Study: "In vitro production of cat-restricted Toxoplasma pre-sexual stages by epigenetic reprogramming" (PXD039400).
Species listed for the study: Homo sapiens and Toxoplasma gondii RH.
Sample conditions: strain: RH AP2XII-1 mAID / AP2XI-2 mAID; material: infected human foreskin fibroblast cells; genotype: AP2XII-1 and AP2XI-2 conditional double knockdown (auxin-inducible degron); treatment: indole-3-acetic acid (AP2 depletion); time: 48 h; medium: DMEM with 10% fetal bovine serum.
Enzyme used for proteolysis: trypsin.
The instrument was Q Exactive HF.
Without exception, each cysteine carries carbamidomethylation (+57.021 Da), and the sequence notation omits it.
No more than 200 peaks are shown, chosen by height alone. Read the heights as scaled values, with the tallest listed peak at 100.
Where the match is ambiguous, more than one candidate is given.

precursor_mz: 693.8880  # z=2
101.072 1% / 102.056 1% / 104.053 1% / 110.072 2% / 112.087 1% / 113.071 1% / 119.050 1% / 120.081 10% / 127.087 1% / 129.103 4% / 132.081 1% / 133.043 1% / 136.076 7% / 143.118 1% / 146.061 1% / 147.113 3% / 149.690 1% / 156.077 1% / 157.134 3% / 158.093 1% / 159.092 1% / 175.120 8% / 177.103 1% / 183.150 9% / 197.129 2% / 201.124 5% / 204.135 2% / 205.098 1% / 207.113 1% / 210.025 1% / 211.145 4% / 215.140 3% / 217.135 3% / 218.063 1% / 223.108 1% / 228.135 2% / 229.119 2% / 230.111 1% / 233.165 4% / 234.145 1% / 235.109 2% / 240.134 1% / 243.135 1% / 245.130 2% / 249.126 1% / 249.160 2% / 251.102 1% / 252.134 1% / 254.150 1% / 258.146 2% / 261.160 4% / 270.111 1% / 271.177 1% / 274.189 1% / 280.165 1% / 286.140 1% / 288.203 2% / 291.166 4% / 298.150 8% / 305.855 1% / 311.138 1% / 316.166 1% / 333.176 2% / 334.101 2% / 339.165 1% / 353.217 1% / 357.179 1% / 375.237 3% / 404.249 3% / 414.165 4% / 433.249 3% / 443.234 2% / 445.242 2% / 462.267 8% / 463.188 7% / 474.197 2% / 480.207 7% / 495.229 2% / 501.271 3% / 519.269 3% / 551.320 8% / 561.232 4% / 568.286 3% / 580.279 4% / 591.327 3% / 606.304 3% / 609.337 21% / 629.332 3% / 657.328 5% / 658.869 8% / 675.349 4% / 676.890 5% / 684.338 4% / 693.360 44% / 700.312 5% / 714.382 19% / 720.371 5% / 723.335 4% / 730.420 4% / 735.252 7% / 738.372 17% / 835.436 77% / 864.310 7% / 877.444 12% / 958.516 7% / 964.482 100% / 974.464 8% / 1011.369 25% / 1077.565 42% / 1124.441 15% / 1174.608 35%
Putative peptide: VLPLSYYFLSGK
Confidence in the match: 99%
Modified residues: none
Theoretical neutral mass: 1385.7595 Da
Mass error: +1.4 ppm
Bonds covered: 10 of 11
Source protein: Ubiquitin carboxyl-terminal hydrolase, putative (BN1205_049480, V4ZCY1)
Position in protein: 376-387
Taxon: Toxoplasma gondii
Measured neutral mass: 1385.761 Da
Interpreted peaks:
immonium F: 120.081
y1-H2O: 129.103
immonium Y: 136.076
y1: 147.113
y2: 204.135
int. LSG-H2O: 240.134
int. LSG: 258.146
y3: 291.166
y4: 404.249
int. SYY: 414.165
y5: 551.320
int. SYYF: 561.232
y6: 714.382
y7: 877.444
y8: 964.482
y9: 1077.565
y10: 1174.608